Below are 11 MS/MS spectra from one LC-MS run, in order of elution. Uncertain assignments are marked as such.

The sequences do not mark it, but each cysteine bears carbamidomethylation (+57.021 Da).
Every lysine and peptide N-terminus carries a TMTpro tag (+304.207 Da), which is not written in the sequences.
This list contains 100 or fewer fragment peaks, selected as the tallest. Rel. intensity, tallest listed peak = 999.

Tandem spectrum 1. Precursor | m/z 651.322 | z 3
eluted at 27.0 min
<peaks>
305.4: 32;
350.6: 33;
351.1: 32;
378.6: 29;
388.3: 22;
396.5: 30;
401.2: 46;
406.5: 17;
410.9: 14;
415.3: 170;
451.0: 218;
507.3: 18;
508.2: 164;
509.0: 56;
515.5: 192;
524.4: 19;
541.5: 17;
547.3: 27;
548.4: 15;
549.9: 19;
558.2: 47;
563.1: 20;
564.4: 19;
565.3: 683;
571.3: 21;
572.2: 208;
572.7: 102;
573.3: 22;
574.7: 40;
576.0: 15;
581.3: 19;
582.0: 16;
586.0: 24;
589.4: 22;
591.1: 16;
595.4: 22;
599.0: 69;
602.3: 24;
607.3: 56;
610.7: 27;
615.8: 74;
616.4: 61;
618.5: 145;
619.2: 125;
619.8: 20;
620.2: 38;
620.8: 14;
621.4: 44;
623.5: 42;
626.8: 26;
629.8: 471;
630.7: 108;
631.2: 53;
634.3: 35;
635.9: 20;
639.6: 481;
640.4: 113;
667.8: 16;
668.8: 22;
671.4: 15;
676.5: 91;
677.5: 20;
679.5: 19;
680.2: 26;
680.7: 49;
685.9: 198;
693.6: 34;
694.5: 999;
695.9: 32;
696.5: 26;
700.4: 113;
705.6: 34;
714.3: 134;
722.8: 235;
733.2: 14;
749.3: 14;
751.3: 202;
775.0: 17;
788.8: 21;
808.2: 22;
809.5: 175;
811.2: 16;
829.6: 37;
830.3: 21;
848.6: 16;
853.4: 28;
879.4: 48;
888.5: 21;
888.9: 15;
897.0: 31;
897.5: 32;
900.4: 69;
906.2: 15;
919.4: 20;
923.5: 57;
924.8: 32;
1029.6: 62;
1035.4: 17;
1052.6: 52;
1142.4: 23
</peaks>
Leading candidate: EHEEAENN[Deamidated]EGGK
Probability correct: 0.95
Mods: deamidation on N8; Protein: Solute carrier family 12 member 5 (Slc12a5, Q91V14)
Assignments: [(415.3, "b4++"), (451.0, "b5++"), (508.2, "y2"), (509.0, "y2 isotope"), (515.5, "b6++"), (565.3, "y3"), (571.3, "b2"), (572.2, "b7++"), (626.8, "y9++"), (629.8, "b8++"), (676.5, "y4-H2O"), (677.5, "y4-H2O isotope"), (694.5, "y4 or b9++"), (700.4, "b3"), (714.3, "b10-NH3++ or b10-H2O++"), (722.8, "b10++"), (809.5, "y5"), (900.4, "b5"), (923.5, "y6"), (1029.6, "b6"), (1052.6, "y7")]

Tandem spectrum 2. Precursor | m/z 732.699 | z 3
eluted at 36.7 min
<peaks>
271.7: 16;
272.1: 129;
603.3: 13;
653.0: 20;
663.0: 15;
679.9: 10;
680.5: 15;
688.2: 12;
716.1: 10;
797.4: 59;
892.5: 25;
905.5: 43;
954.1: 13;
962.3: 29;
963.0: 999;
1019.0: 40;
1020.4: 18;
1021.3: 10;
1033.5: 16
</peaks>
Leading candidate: SCPGADKGPDTDDPR
Probability correct: 0.90
Mods: only the fixed ones; Protein: Protein kinase C alpha type (Prkca, P20444)
Assignments: [(272.1, "y2"), (653.0, "y9++"), (892.5, "b6"), (905.5, "b12++"), (963.0, "b13++")]

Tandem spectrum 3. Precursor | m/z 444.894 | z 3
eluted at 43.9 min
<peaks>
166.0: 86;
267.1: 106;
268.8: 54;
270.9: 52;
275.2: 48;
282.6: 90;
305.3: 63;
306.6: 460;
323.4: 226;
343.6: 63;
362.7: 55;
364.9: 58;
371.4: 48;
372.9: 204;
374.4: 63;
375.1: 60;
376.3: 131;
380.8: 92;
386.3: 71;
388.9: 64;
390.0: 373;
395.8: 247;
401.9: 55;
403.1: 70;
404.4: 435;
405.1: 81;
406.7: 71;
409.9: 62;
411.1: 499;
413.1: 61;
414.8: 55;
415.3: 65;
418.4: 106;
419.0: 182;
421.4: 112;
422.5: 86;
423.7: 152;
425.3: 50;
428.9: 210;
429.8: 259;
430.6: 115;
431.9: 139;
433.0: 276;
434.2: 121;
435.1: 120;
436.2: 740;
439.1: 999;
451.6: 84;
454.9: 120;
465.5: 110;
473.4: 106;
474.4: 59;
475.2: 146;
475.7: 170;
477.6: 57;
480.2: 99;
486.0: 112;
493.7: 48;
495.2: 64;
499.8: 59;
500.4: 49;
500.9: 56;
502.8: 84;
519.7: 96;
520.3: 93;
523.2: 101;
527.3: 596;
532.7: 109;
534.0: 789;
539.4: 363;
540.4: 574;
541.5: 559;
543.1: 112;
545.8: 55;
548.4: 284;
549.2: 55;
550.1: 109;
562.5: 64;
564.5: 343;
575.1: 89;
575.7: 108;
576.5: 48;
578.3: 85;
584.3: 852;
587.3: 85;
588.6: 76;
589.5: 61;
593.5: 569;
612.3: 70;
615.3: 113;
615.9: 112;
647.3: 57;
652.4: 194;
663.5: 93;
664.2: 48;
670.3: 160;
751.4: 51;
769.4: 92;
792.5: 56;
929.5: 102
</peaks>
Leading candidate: VCVEHHTF
Probability correct: 0.99
Mods: only the fixed ones
Assignments: [(267.1, "y2"), (376.3, "a1 or y6-H2O++"), (404.4, "y3"), (439.1, "prec-H2O+++"), (465.5, "y7++ or b5++"), (534.0, "b6++"), (564.5, "b2"), (584.3, "b7++"), (663.5, "b3"), (670.3, "y5"), (769.4, "y6"), (792.5, "b4"), (929.5, "y7 or b5")]

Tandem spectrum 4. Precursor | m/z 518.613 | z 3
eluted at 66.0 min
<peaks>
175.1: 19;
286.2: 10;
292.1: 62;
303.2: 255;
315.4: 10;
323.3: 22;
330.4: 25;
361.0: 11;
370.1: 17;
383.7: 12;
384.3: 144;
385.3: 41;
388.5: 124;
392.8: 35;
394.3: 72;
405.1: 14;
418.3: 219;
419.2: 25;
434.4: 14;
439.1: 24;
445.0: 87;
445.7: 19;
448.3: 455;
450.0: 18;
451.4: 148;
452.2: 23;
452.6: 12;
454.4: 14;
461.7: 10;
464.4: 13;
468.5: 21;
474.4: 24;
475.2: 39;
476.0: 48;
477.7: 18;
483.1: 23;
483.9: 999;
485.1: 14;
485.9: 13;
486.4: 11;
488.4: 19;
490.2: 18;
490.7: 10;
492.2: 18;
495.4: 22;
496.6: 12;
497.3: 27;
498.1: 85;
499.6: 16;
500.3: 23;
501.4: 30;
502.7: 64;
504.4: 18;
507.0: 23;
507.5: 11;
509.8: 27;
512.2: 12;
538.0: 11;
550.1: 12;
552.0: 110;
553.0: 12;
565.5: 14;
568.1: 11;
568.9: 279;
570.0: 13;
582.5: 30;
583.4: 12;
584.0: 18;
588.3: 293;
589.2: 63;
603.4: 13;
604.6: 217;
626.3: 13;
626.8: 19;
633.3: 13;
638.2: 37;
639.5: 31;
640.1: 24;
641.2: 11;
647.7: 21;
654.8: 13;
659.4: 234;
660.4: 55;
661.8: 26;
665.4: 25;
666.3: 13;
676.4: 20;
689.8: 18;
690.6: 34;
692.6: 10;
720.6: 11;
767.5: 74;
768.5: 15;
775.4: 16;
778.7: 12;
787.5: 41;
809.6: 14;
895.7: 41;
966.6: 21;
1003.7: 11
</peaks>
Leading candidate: LGEYQAAVDGAR
Probability correct: 0.99
Mods: only the fixed ones
Assignments: [(303.2, "y3"), (330.4, "y7++"), (384.3, "b4++"), (394.3, "y8++"), (418.3, "y4"), (419.2, "y4 isotope"), (448.3, "b5++"), (476.0, "y9++"), (483.9, "b6++"), (500.3, "y5-NH3"), (568.9, "y11++ or b8++"), (588.3, "y6"), (589.2, "y6 isotope"), (604.6, "b3"), (659.4, "y7"), (660.4, "y7 isotope"), (767.5, "b4"), (768.5, "b4 isotope"), (787.5, "y8"), (966.6, "b6")]

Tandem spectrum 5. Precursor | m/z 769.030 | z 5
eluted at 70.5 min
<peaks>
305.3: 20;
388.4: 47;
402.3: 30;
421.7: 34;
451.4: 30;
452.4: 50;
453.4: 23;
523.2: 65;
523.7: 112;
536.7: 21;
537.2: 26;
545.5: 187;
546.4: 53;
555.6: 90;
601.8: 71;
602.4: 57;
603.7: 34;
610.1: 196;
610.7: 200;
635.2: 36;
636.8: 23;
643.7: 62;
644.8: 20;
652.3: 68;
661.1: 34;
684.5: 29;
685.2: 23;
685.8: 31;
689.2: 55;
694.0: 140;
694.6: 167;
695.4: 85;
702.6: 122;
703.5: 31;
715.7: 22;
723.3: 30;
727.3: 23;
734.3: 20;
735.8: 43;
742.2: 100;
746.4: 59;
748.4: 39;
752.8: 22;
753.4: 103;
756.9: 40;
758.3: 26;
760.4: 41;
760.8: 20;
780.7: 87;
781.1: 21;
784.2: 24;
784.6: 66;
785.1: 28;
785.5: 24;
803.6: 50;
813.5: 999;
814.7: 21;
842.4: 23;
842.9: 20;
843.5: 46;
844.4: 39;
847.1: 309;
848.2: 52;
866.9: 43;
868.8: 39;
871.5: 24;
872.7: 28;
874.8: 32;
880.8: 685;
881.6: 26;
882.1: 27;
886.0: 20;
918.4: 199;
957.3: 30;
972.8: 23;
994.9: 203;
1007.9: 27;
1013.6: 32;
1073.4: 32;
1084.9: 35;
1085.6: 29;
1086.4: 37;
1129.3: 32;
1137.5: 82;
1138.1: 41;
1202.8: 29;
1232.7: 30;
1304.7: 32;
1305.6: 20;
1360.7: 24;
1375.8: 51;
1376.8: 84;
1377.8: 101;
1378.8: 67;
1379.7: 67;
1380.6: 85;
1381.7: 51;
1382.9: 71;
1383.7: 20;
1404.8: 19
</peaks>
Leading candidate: AAVGVTGNDITTPPNKEPPPS[Phospho]PEKK
Probability correct: 0.90
Mods: phosphorylation on S21; Protein: Microtubule-associated protein 4 (Map4, P27546)
Assignments: [(451.4, "y1"), (545.5, "b9++"), (555.6, "y4++"), (694.0, "b12-H2O++"), (702.6, "b5"), (703.5, "b5 isotope"), (780.7, "y13-H3PO4+++ or y12+++"), (813.5, "y13+++"), (847.1, "y14+++"), (880.8, "y15+++"), (918.4, "y16+++"), (994.9, "y18+++"), (1137.5, "b17++"), (1202.8, "b10"), (1376.8, "y16++"), (1404.8, "b12")]

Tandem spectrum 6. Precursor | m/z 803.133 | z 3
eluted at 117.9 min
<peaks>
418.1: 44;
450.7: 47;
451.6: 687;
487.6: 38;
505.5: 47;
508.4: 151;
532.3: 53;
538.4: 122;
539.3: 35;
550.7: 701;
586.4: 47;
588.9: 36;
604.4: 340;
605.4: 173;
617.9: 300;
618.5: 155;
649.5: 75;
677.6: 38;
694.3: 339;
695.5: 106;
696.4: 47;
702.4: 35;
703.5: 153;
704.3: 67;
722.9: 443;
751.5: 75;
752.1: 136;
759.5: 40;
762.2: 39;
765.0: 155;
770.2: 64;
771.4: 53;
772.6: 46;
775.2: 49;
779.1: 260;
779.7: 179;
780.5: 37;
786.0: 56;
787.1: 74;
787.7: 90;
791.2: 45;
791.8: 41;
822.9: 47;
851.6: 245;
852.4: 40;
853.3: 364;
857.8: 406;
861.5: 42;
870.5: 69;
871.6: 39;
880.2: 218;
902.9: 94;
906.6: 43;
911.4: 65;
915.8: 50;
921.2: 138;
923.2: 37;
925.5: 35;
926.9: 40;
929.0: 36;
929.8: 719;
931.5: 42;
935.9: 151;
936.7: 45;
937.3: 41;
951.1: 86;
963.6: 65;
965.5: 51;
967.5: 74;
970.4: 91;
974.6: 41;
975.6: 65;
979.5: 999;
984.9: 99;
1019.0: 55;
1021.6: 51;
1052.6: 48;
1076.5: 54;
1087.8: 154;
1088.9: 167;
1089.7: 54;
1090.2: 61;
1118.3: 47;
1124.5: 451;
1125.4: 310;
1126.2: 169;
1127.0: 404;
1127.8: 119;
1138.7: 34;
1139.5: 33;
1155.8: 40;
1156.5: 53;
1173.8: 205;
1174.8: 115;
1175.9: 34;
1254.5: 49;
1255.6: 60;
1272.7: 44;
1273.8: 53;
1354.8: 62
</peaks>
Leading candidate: LSVPCILGQNGISDVVK
Probability correct: 0.99
Mods: only the fixed ones; Protein: L-lactate dehydrogenase A chain (Ldha, P06151)
Assignments: [(451.6, "y1"), (505.5, "b2"), (550.7, "y2"), (604.4, "b3"), (605.4, "b3 isotope"), (649.5, "y3"), (694.3, "b10++"), (722.9, "b11++"), (779.1, "b12++"), (851.6, "y5"), (861.5, "b5"), (880.2, "b14++"), (902.9, "y14++"), (929.8, "b15++"), (970.4, "b16-H2O++"), (979.5, "b16++"), (1087.8, "b7")]

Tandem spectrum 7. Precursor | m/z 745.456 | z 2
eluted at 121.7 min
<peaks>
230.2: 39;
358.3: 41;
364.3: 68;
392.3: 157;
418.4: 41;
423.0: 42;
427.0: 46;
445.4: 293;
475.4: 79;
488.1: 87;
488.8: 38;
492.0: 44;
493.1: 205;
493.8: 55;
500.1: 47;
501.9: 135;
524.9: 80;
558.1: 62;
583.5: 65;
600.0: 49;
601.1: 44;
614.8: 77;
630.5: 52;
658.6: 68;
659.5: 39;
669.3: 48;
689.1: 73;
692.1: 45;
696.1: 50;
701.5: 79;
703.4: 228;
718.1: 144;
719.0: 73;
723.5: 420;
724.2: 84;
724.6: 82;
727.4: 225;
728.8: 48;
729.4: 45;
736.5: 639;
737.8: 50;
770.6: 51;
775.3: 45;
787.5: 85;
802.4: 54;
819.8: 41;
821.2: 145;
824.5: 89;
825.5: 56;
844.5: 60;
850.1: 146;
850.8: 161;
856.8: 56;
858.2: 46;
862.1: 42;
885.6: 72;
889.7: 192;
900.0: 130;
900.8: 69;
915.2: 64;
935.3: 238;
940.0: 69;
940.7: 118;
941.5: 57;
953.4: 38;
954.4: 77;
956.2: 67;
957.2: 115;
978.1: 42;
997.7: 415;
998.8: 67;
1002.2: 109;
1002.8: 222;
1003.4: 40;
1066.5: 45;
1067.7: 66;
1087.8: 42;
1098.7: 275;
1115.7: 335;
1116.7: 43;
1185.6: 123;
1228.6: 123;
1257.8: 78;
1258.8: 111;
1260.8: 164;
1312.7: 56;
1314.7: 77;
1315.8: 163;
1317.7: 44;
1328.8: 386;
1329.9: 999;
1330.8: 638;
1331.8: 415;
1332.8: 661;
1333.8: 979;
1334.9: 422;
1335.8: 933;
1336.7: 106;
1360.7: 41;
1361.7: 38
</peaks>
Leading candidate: STPLWLLLSR
Probability correct: 0.99
Mods: only the fixed ones; Protein: Pre-mRNA-processing factor 6 (Prpf6, Q91YR7)
Assignments: [(358.3, "y3-NH3"), (364.3, "a1"), (392.3, "b1"), (475.4, "b2-H2O"), (583.5, "y5-H2O"), (703.4, "b4"), (736.5, "prec-H2O++"), (787.5, "y6"), (997.7, "y8"), (998.8, "y8 isotope"), (1002.8, "b6"), (1087.8, "a7"), (1098.7, "y9"), (1115.7, "b7"), (1116.7, "b7 isotope"), (1315.8, "b9")]

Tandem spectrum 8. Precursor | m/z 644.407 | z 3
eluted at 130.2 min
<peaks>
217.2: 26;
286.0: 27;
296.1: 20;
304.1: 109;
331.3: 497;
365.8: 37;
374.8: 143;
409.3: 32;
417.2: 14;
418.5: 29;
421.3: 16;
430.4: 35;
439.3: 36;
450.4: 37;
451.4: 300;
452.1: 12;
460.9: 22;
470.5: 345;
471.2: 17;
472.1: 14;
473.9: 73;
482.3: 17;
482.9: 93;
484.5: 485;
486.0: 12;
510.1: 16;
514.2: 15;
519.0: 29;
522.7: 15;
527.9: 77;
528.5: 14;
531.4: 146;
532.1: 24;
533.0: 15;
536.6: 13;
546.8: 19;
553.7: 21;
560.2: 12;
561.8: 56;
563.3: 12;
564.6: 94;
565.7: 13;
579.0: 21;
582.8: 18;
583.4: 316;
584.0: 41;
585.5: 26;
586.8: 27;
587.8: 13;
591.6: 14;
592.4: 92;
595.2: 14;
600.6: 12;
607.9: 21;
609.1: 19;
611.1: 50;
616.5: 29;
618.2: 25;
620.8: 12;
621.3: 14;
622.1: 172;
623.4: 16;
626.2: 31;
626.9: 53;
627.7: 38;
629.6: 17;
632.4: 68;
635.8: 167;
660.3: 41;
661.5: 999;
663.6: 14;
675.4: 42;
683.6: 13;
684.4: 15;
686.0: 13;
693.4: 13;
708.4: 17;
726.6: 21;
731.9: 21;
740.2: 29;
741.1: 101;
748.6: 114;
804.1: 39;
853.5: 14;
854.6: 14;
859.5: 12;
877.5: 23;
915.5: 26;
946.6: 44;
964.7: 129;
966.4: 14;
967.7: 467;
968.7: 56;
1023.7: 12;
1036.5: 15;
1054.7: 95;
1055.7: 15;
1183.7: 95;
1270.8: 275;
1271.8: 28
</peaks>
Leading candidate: IILD[Dehydrated]LISESPIK
Probability correct: 0.80
Assignments: [(331.3, "y3++"), (374.8, "y4++"), (418.5, "b1"), (439.3, "y5++"), (451.4, "y1"), (482.9, "y6++"), (484.5, "b6++"), (519.0, "b7-H2O++"), (527.9, "b7++"), (531.4, "b2"), (564.6, "y2"), (565.7, "y2 isotope"), (583.4, "b8-H2O++"), (592.4, "b8++"), (616.5, "a3"), (661.5, "y3"), (741.1, "b11++"), (748.6, "y4"), (877.5, "y5"), (946.6, "y6-H2O"), (964.7, "y6"), (967.7, "b6"), (968.7, "b6 isotope"), (1054.7, "b7"), (1055.7, "b7 isotope"), (1183.7, "b8"), (1270.8, "b9"), (1271.8, "b9 isotope")]

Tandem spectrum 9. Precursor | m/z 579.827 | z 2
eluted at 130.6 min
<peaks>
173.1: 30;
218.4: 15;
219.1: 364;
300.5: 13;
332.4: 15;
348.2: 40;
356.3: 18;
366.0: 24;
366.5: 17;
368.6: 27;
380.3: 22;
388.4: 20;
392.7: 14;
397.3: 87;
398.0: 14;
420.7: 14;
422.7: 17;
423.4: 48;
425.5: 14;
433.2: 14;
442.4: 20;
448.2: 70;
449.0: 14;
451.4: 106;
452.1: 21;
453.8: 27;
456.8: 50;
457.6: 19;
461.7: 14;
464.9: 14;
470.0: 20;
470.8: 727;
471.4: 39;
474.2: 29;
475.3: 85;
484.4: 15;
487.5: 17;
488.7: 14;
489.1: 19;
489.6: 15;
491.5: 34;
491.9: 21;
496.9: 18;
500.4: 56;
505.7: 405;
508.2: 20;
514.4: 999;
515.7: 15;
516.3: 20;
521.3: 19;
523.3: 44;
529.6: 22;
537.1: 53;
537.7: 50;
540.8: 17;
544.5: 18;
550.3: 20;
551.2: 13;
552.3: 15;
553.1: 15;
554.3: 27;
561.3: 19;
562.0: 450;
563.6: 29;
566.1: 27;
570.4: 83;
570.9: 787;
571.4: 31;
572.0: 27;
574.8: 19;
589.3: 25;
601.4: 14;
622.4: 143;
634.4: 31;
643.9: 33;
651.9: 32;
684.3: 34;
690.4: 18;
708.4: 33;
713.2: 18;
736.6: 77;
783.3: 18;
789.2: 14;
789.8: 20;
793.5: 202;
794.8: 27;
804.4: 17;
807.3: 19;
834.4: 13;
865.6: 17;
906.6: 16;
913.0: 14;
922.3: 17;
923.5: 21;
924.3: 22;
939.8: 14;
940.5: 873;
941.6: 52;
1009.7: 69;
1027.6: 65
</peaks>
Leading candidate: GIFNGFSI
Probability correct: 0.99
Mods: only the fixed ones; Protein: Solute carrier family 25 member 3 (Slc25a3, Q8VEM8)
Assignments: [(219.1, "y2"), (348.2, "y3-H2O"), (423.4, "y4"), (475.3, "b2"), (570.9, "prec-H2O++"), (622.4, "b3"), (684.3, "y6"), (736.6, "b4"), (793.5, "b5"), (923.5, "b6-NH3"), (940.5, "b6"), (941.6, "b6 isotope"), (1009.7, "b7-H2O"), (1027.6, "b7")]

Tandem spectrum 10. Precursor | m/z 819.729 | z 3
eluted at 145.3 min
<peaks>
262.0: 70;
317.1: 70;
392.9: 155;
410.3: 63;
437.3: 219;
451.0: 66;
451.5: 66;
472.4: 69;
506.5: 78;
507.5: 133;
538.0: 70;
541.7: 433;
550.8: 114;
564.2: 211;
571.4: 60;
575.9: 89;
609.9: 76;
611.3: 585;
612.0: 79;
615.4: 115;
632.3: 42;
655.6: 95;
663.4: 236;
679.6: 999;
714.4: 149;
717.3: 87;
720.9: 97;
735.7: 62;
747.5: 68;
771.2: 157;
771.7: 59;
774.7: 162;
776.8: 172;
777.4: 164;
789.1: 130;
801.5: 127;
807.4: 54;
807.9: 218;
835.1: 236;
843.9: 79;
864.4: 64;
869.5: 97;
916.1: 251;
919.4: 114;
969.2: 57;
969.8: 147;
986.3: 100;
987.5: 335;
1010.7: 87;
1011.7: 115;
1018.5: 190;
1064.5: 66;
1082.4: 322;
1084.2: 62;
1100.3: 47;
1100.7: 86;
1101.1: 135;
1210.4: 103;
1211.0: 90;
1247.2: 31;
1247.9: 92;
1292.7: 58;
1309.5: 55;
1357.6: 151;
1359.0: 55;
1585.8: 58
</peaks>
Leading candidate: T[Dehydrated]VM[Oxidation]DDFAQFLDTCCK
Probability correct: 0.35
Close rivals: TVM[Oxidation]DD[Dehydrated]FAQFLDTCCK [0.25]; TVM[Oxidation]D[Dehydrated]DFAQFLDTCCK [0.25]
Protein: Albumin (Alb, P07724)
Assignments (top candidate): [(451.5, "y1"), (541.7, "b7++"), (550.8, "y6++"), (611.3, "y2"), (615.4, "y7-H2O++"), (679.6, "b9++"), (735.7, "b10++"), (771.2, "y3"), (835.1, "b12-H2O++"), (843.9, "b12++"), (864.4, "b5"), (986.3, "y13++"), (987.5, "y5"), (1064.5, "b7-H2O"), (1082.4, "b7"), (1100.7, "y6"), (1210.4, "b8"), (1357.6, "b9"), (1585.8, "b11")]

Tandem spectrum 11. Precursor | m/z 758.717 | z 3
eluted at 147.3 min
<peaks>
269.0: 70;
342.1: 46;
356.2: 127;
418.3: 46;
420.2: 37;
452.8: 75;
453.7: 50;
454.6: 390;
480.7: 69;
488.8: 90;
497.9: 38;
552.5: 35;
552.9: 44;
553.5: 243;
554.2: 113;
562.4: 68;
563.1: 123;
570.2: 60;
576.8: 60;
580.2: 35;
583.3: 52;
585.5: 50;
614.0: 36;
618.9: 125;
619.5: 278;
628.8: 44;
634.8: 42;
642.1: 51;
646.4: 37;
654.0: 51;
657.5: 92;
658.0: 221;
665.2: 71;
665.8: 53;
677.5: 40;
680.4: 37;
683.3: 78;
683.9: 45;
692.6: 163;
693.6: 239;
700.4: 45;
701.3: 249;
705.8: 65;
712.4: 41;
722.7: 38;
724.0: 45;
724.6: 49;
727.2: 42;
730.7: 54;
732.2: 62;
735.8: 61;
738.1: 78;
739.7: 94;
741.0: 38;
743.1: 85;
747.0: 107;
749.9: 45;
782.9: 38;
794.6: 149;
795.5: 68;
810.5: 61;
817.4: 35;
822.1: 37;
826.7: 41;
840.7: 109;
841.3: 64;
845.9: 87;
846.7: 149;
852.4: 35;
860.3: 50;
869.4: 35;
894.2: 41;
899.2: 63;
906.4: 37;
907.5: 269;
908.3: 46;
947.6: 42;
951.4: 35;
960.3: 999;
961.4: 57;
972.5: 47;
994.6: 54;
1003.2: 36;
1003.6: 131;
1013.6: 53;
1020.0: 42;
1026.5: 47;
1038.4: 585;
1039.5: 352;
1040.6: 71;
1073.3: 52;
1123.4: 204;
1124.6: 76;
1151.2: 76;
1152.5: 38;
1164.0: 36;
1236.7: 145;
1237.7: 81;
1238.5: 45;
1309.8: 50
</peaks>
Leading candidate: FEVNISELPDEIDISSY
Probability correct: 0.99
Mods: only the fixed ones; Protein: Spliceosome RNA helicase Ddx39b (Ddx39b, Q9Z1N5)
Assignments: [(356.2, "y3"), (454.6, "b5++"), (618.9, "b8++"), (680.4, "b3"), (794.6, "b4"), (795.5, "b4 isotope"), (845.9, "b12++"), (907.5, "b5"), (960.3, "b14++"), (994.6, "b6"), (1003.6, "b15++"), (1038.4, "y9"), (1039.5, "y9 isotope"), (1236.7, "b8"), (1237.7, "b8 isotope")]

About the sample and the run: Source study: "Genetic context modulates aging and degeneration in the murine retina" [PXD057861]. Organism of origin: Mus musculus. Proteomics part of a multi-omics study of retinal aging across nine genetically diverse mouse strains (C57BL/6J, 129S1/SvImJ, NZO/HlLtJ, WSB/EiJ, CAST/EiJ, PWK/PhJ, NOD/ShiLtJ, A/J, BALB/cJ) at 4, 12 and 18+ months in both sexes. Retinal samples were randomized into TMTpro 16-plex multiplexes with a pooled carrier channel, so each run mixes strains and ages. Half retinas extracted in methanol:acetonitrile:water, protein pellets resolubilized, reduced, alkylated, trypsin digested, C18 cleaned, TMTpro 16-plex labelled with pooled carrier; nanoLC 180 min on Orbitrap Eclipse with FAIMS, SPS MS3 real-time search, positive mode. Experimental condition: material: retina; mixed conditions: nine mouse strains at 4, 12 and 18 months, both sexes, plus pooled carrier channel. Digest: trypsin. Recorded with CID fragmentation (instrument: Orbitrap Eclipse). The fragment scans are low resolution (about ±0.5 m/z).